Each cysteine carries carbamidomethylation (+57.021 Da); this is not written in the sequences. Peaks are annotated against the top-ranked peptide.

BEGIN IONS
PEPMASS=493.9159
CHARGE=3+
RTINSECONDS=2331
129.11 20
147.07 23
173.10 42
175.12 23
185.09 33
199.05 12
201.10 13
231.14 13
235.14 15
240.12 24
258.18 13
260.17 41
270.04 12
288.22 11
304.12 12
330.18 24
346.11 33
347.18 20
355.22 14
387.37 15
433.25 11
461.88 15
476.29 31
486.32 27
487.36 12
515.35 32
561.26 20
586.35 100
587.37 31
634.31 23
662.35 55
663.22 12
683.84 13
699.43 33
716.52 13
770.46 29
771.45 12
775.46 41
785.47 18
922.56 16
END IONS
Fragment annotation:
662.35: y5
775.46: y6
185.09: a2
515.35: b9-H2O^2
175.12: y1
634.31: y10^2
561.26: y4
922.56: y7
461.88: y7^2
683.84: y11^2
304.12: y2
663.22: y5 isotope
433.25: y3
Candidate: LVDDDFLTKEER - 99%
Chemical formula: C64H102N16O24
Monoisotopic mass: 1478.7253 Da
Error: +0.4 ppm
Intensity explained: 32%
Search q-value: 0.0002
Residues the ladder does not order: none

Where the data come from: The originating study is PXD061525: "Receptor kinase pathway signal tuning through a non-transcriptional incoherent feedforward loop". Species: Arabidopsis thaliana. The sample: treatment: CLE45 peptide; material: roots; dose: 20 nM; time: 3 h treatment; extract: anti-GFP immunoprecipitate, gel lane 15-250 kDa. Digestion was done with trypsin. MS/MS acquired on Orbitrap Fusion. MS2 resolution: low (0.5 m/z tolerance).